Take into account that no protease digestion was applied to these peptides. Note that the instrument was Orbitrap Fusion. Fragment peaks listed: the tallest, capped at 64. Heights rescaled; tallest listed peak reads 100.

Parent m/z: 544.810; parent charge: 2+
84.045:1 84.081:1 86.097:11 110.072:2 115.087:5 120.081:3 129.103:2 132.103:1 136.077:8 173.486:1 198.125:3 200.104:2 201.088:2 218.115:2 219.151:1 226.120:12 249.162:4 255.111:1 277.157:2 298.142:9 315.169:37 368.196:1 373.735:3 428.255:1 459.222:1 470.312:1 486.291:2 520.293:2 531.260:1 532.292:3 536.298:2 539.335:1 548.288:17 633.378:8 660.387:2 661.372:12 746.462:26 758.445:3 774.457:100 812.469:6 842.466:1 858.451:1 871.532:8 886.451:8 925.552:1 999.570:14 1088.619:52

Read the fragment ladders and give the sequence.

The precursor is at m/z 544.810, its charge is 2+, and its neutral mass is 1087.605 Da.

The y-ion series, read from the C-terminus, with a start of 19.018 (water plus a proton):
y2 218.115: +199.097 = a gap that could be A + Q
y3 315.169: +97.054 = P
y4 428.255: +113.086 = L/I
y? 812.469: +384.214 = a gap, left open
y? 925.552: +113.083 = L/I
Last y ion to whole peptide (MH+): 163.06 = Y

b fragments, read from the N-terminus, starting with one proton (1.007):
b2 277.157: +276.150 = a gap that could be L/I + Y
b4 548.288: +271.131 = a gap that could be D + R
b5 661.372: +113.084 = L/I
b6 774.457: +113.085 = L/I
b8 999.570: +225.113 = a gap that could be P + Q
Subtract the last b ion from the whole peptide (MH+, less water): 71.03 = A

Across the two ladders, b 999.570 to the complement of y 218.115: 128.07 = Q

Reading, N- to C-terminus: YL<gap 271.131>LLPQA (unresolved stretches are given as masses). Mass does not tell L from I, so L stands for either.

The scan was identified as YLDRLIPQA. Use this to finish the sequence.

DR weighs 271.128, for the gap of 271.131.
Total: 1087.603 Da calculated, 1087.605 Da from the precursor.

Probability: 99%
Fragment matches:
218.12,y2
315.17,y3
428.26,y4
812.47,y7
925.55,y8
277.16,b2
548.29,b4
661.37,b5
774.46,b6
999.57,b8
200.10,y2-H2O
201.09,y2-NH3
298.14,y3-NH3
531.26,b4-NH3
249.16,a2
520.29,a4
633.38,a5
746.46,a6
536.30,precursor-NH3++
1088.62,precursor
198.13,internal-PQ-CO
226.12,internal-PQ
84.05,imm Q-NH3
86.10,imm L/I
136.08,imm Y